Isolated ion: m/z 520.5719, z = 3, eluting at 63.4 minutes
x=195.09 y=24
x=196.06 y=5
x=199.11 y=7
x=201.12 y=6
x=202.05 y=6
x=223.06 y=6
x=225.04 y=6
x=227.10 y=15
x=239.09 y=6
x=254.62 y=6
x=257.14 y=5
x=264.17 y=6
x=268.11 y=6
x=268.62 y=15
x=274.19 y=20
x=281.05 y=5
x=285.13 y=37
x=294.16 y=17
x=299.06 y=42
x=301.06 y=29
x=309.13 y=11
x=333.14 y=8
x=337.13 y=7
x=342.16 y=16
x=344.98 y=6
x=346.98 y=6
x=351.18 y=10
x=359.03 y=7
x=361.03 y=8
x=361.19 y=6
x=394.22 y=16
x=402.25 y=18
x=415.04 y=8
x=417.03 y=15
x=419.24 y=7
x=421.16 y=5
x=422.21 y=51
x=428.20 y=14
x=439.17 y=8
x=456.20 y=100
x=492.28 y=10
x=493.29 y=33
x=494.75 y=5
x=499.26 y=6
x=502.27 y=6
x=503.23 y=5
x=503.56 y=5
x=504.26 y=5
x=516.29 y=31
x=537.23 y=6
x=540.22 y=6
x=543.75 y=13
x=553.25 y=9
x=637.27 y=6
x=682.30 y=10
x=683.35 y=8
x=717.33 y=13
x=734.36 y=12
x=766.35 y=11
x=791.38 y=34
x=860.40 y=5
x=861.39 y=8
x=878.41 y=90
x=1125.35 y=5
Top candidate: FHGNPESGW(+31.99)NQVR
Probability: 0.90
Modified residues: dioxidation on W9
Elemental formula: C67H94N22O22
Calculated mass: 1558.6913 Da
Cleavages seen: 10 of 12
Protein's organism: Chlorobaculum tepidum
Precursor neutral mass: 1558.694 Da
Order not fixed by the main ion series: F1-H2, V12-R13
Ions assigned:
mz,ion
195.09,internal HG
199.11,internal PE-CO
227.10,internal PE
257.14,a2
268.62,b5-NH3++
274.19,y2
285.13,b2
309.13,internal HGN
333.14,b6-NH3++
342.16,b3
402.25,y3
428.20,a4
439.17,b4-NH3
456.20,b4
499.26,y4-NH3
516.29,y4
543.75,y9-H2O++
553.25,b5
682.30,b6
717.33,y5-NH3
734.36,y5
791.38,y6
860.40,y7-H2O
861.39,y7-NH3
878.41,y7

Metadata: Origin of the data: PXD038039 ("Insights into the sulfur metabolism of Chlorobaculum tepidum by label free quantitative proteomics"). Sample organism: Chlorobaculum tepidum TLS. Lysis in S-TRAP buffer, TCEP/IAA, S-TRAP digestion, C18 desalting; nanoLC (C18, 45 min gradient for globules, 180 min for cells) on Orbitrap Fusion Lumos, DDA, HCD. Experimental condition: material: whole cell lysate; time: 40 hours post incubation. The sample was digested using trypsin. Frag. method: HCD.